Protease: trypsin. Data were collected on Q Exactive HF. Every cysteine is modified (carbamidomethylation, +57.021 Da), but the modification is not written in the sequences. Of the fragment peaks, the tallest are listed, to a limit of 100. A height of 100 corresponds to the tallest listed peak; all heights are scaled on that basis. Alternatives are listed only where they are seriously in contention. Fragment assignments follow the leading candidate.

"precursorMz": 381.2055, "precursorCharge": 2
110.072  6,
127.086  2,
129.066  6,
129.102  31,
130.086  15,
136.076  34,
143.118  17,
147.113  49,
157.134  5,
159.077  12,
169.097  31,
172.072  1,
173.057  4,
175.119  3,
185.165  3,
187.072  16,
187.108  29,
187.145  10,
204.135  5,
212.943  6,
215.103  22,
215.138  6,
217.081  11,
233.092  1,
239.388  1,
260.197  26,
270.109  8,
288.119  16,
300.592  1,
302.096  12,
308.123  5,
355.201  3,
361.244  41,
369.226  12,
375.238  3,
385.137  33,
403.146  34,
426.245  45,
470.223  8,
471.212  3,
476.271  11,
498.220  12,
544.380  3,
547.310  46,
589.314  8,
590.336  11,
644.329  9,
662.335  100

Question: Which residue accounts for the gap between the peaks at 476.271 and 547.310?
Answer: Subtraction gives 71.039, which matches the residue mass of alanine (A) (71.037).

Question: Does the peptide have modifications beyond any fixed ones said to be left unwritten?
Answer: No modifications to list.

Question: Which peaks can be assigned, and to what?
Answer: 662.335 is y6 | 147.113 is y1 | 547.310 is y5 | 361.244 is y3 | 403.146 is internal DADT | 129.102 is y1-18 | 187.108 is a2 | 260.197 is y2 | 215.103 is b2 | 187.072 is internal DA | 288.119 is internal ADT | 130.086 is y1-17 | 302.096 is internal DAD | 159.077 is internal DA-28 | 476.271 is y4 | 217.081 is internal DT | 187.145 is internal TL-28 | 644.329 is y6-18 | 270.109 is internal ADT-18 | 215.138 is internal TL

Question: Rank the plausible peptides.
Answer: VDADTLK
Confidence in the match: 99%

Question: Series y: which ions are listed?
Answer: y1, y2, y3, y4, y5 and y6.

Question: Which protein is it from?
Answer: Aspartate--ammonia ligase (asnA, P63624, Escherichia coli), residues 256 to 262.